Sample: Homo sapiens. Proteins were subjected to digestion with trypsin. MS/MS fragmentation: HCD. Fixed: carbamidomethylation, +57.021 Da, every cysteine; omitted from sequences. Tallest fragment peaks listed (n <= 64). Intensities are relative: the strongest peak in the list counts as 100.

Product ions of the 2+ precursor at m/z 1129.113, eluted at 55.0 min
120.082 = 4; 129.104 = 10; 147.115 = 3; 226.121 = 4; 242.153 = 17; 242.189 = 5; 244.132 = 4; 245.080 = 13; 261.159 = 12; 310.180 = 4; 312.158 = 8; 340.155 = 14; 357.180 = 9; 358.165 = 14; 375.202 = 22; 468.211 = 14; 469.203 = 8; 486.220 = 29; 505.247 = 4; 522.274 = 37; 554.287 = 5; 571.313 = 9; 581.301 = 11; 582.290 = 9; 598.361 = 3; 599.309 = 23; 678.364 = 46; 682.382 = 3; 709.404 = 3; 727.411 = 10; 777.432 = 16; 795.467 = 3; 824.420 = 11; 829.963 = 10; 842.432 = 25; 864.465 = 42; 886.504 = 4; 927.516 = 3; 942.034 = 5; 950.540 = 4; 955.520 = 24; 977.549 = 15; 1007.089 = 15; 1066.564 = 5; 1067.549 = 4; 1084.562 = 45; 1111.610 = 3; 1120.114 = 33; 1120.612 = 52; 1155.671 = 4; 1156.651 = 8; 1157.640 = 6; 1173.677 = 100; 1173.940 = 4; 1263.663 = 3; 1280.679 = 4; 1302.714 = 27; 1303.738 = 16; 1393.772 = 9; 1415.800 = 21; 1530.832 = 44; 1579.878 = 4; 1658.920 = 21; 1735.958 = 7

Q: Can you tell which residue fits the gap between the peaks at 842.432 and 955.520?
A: Taking the difference yields 113.088, in agreement with leucine or isoleucine (L/I), residue mass 113.084.

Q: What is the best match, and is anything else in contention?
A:
1) EDIQLKDLEPVLSVGVFNNK (prob. 0.99)

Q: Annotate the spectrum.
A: immonium F = 120.08, y1-H2O = 129.10, y1 = 147.12, internal IQ = 242.15, internal LK = 242.19, y2-NH3 = 244.13, b2 = 245.08, y2 = 261.16, b3-H2O = 340.16, internal DIQ = 357.18, b3 = 358.17, y3 = 375.20, b4-H2O = 468.21, b4-NH3 = 469.20, b4 = 486.22, y4-NH3 = 505.25, y4 = 522.27, a5 = 571.31, b5-H2O = 581.30, b5-NH3 = 582.29, b5 = 599.31, y6 = 678.36, b6-H2O = 709.40, b6 = 727.41, y7 = 777.43, b7-H2O = 824.42, y15++ = 829.96, b7 = 842.43, y8 = 864.47, y16++ = 886.50, y17-NH3++ = 942.03, y17++ = 950.54, b8 = 955.52, y9 = 977.55, y18++ = 1007.09, b9-H2O = 1066.56, b9-NH3 = 1067.55, b9 = 1084.56, precursor-H2O++ = 1120.11, precursor-NH3++ = 1120.61, y11-H2O = 1155.67, y11-NH3 = 1156.65, y11 = 1173.68, b11-NH3 = 1263.66, b11 = 1280.68, y12 = 1302.71, b12 = 1393.77, y13 = 1415.80, y14 = 1530.83, b14 = 1579.88, y15 = 1658.92, b16 = 1735.96

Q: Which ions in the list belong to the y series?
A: y1, y2, y3, y4, y6, y7, y8, y9, y11, y12, y13, y14, y15, y16, y17 and y18.

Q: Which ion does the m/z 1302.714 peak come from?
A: m/z 1302.714 represents y12, namely the last 12 residues (EPVLSVGVFNNK), charge 1+.

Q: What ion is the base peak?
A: The ion at m/z 1173.677 is y11, corresponding to the last 11 residues (PVLSVGVFNNK), charge 1+.

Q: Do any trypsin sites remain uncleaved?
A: 1 missed, following K6.